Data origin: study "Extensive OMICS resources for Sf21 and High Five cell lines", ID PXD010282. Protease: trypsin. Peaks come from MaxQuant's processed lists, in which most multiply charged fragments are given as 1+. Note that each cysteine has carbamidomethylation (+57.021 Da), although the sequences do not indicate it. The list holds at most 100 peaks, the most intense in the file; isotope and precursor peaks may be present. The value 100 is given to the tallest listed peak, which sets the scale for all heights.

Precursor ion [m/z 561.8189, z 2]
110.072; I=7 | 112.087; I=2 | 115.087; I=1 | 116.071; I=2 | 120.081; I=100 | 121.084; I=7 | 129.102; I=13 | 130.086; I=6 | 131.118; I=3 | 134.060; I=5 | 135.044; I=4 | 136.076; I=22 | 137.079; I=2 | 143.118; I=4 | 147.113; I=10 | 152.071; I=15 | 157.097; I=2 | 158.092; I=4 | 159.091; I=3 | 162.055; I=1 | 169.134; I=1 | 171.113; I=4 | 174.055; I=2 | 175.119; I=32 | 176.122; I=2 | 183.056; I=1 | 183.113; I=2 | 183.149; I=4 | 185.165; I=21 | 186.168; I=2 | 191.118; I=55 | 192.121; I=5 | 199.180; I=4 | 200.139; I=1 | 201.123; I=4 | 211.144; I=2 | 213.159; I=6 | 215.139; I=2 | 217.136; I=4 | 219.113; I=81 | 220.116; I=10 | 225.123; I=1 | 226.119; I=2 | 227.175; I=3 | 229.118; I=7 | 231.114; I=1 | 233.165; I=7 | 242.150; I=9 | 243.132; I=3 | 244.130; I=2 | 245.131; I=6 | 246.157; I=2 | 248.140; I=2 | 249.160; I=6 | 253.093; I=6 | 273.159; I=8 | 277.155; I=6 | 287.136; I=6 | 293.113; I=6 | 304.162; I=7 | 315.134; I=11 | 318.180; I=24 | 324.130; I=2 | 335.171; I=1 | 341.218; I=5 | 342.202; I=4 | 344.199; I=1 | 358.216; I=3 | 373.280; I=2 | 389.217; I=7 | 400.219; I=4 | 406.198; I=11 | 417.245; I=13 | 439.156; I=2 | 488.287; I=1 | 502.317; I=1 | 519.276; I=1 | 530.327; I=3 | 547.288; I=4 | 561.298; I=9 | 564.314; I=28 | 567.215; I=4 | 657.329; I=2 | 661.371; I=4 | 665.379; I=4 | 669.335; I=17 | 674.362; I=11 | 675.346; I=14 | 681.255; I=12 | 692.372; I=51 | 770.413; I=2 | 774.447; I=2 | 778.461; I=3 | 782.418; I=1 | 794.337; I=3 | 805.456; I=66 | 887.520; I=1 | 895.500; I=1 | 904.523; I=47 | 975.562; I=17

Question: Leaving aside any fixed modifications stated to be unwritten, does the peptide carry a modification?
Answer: None.

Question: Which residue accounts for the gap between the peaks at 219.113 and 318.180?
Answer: The residue matching the gap of 99.067 is valine (V), residue mass 99.068.

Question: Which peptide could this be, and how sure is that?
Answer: FAVIQFLER [99%]

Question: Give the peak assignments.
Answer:
  112.087 immonium R-NH3
  120.081 immonium F
  121.084 immonium F iso1
  143.118 int. AV-CO
  158.092 y1-NH3
  171.113 int. AV
  175.119 y1
  176.122 y1 iso1
  185.165 int. VI-CO
  186.168 int. VI-CO iso1
  191.118 a2
  192.121 a2 iso1
  213.159 int. VI
  215.139 int. LE-CO
  219.113 b2
  220.116 b2 iso1
  225.123 int. LE-H2O
  242.150 int. IQ
  243.132 int. LE
  287.136 y2-NH3
  304.162 y2
  318.180 b3
  341.218 int. VIQ
  389.217 int. IQF
  400.219 y3-NH3
  417.245 y3
  488.287 y8++
  547.288 y4-NH3
  564.314 y4
  674.362 y5-H2O
  675.346 y5-NH3
  692.372 y5
  805.456 y6
  904.523 y7
  975.562 y8

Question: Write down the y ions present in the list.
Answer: y1, y2, y3, y4, y5, y6, y7 and y8.

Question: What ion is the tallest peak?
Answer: The ion at m/z 120.081 is immonium F, corresponding to the immonium ion of phenylalanine.

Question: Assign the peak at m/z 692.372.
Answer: m/z 692.372 is labelled y5, which refers to the last 5 residues (QFLER), charge 1+.